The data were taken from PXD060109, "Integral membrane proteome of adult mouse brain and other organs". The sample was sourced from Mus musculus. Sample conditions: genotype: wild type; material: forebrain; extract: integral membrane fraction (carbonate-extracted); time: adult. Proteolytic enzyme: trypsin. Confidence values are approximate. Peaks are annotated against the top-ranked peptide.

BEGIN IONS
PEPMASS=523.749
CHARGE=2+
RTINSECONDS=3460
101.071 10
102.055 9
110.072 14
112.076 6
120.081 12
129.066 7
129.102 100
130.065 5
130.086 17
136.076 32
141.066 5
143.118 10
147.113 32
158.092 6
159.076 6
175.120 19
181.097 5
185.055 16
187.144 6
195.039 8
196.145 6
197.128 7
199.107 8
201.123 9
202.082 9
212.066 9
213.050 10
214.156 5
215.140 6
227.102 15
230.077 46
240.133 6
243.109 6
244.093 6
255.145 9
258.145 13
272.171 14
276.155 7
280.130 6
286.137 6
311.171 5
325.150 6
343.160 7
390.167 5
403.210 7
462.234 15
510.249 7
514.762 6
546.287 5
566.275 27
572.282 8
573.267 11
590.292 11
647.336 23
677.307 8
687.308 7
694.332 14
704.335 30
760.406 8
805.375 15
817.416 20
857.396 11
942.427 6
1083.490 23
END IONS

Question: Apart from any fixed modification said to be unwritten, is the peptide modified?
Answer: None to report.

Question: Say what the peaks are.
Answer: 147.113 y1 | 276.155 y2 | 462.234 y3 | 590.292 y4 | 704.335 y5 | 817.416 y6 | 230.077 b2 | 343.160 b3 | 129.102 y1-18 | 130.086 y1-17 | 258.145 y2-18 | 572.282 y4-18 | 573.267 y4-17 | 687.308 y5-17 | 212.066 b2-18 | 213.050 b2-17 | 325.150 b3-18 | 202.082 a2 | 101.071 imm. Q | 102.055 imm. E

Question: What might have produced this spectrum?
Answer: DNLNQWEK, probability 0.99

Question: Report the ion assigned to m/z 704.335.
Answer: m/z 704.335 is labelled y5, which refers to the last 5 residues (NQWEK), charge 1+.

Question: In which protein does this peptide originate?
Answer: cAMP and cAMP-inhibited cGMP 3',5'-cyclic phosphodiesterase 10A (Pde10a, Q8CA95), residues 751 to 758; number of other genes with the same peptide: 1.

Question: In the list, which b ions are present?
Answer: b2 and b3.

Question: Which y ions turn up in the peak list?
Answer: y1, y2, y3, y4, y5 and y6.